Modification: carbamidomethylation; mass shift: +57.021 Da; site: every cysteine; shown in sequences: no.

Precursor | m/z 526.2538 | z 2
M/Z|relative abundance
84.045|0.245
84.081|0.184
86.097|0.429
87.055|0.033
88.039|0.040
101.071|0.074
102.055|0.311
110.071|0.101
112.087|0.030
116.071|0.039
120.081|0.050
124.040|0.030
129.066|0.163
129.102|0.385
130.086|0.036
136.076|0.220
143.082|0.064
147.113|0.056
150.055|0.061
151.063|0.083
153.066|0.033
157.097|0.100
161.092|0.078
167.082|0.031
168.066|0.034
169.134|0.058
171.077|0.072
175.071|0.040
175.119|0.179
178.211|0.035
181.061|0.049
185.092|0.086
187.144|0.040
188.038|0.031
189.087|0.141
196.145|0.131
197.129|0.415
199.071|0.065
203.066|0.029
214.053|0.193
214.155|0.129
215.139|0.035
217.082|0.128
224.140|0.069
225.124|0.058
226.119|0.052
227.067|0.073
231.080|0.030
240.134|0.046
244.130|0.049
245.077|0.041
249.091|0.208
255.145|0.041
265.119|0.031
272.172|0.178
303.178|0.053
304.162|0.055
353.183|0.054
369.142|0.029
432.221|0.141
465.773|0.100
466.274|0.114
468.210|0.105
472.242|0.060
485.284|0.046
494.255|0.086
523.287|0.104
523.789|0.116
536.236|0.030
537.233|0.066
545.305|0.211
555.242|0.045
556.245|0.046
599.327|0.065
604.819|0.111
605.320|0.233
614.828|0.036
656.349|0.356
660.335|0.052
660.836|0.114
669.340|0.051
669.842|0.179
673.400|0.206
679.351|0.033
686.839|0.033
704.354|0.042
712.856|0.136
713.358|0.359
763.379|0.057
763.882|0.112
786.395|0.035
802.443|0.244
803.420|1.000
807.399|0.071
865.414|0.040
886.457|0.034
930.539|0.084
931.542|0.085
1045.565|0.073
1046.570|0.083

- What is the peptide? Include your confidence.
  * TM[+15.9949]FGNNVPR | 99%

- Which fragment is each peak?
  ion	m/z
Imm-N	87.055
Imm-R-NH3	112.087
Imm-F	120.081
y1	175.119
b2-CH4SO	185.092
b2-H2O	231.080
b2	249.091
y2-NH3	255.145
y2	272.172
y4	485.284
parent-CH4SO++	494.255
y5	599.327
y6	656.349
y7-NH3	786.395
y7	803.420
y8-CH4SO	886.457

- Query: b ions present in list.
  b2.

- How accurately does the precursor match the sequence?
  Theoretical m/z = 526.2531, thus error = +1.3 ppm.

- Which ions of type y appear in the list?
  y1, y2, y4, y5, y6 and y7.